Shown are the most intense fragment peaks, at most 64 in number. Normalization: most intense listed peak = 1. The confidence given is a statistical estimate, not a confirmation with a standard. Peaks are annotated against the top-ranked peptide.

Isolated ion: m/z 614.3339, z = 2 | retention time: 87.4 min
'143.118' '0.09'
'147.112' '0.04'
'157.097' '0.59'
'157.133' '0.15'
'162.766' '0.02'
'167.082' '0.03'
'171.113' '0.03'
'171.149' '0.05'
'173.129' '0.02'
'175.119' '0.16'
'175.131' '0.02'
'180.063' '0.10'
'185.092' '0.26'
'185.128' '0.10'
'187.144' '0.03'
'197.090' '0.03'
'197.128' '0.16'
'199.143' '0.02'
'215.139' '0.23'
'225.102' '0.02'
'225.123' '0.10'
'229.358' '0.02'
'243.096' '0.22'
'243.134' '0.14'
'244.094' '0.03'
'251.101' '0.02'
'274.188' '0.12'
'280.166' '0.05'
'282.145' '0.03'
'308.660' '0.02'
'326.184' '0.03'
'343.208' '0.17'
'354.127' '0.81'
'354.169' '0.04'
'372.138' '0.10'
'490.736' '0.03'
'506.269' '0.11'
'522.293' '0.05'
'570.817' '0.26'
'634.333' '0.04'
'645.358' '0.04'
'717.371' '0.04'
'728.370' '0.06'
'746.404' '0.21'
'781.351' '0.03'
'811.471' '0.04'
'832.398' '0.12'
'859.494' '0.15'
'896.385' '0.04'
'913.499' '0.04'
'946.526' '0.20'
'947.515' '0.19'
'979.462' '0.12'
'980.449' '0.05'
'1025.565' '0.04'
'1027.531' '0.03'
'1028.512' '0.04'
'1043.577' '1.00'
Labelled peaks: 157.097: a2, 167.082: b2-H2O, 175.119: y1, 185.092: b2, 187.144: int LT-CO, 197.128: int LT-H2O, 215.139: int LT, 225.123: int LE-H2O, 243.134: int LE, 274.188: y2, 282.145: b3, 522.293: y9^2+, 570.817: y10^2+, 645.358: y5, 746.404: y6, 859.494: y7, 946.526: y8, 1025.565: y9-H2O, 1043.577: y9
ID: SPPSLTLEEVR
Est. probability: 0.99
Elemental formula: C53H90N14O19 | Cleavages seen: 8 of 10 | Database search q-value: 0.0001 | Source protein: LPS export ABC transporter permease LptF (B9G79_06915, A0A1Z3N759) | Residues whose order the peaks leave open: L7-E9

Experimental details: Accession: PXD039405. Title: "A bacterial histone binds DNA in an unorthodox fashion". Protease: trypsin. The data were collected using HCD fragmentation.